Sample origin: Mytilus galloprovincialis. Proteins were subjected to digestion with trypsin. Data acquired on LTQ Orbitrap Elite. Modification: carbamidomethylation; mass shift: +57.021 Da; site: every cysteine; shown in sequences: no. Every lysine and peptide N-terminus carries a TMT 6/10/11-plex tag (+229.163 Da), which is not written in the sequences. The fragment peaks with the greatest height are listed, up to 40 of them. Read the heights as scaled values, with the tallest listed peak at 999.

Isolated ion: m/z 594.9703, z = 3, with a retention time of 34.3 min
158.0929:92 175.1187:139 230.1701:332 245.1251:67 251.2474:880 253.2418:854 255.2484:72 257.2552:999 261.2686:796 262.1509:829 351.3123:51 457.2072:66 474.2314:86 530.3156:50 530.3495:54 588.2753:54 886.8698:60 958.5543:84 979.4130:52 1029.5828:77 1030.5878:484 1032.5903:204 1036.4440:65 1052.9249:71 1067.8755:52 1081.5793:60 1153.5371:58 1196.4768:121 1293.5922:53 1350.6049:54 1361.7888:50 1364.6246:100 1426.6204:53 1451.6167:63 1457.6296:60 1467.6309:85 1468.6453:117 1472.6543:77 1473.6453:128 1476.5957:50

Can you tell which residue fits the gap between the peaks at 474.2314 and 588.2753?
Spacing 114.0439 -> asparagine (N), residue mass 114.0429.

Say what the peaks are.
175.1187 y1 +R, 262.1509 y2 +S, 474.2314 y4 +PD, 588.2753 y5 +N, 979.4130 y8 +YNN, 1036.4440 y9 +G, 1196.4768 y10 +C, 1081.5793 b5, 158.0929 y1-NH3, 245.1251 y2-NH3, 457.2072 y4-NH3, 230.1701 tag ion

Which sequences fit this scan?
1. KCGYNNNPDSR [high, 99%]